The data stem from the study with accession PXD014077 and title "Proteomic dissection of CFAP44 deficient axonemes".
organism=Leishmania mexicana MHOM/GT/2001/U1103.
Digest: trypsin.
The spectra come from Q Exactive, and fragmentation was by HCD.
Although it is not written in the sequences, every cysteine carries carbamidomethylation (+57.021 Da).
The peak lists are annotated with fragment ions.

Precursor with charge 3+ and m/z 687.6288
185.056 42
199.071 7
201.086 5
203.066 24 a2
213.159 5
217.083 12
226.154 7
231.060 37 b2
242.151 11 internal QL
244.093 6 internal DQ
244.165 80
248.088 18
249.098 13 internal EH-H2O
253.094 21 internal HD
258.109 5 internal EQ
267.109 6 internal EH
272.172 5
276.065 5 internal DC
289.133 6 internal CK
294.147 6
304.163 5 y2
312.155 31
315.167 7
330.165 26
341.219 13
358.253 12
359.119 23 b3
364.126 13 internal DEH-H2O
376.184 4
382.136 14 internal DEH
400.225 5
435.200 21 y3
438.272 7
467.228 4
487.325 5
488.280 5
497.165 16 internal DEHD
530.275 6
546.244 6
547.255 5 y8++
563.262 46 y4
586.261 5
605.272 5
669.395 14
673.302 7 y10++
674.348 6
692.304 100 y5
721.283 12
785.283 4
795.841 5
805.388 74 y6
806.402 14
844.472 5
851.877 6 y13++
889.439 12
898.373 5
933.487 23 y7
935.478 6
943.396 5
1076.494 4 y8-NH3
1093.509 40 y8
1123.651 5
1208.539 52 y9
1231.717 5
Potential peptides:
1. DDQLDEHDCKIEQMER, firm
Modified residues: only the fixed ones
Precursor error: +3.4 ppm
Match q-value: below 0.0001
Species: Leishmania mexicana
Order not shown by the fragments: L4-E6, E15-R16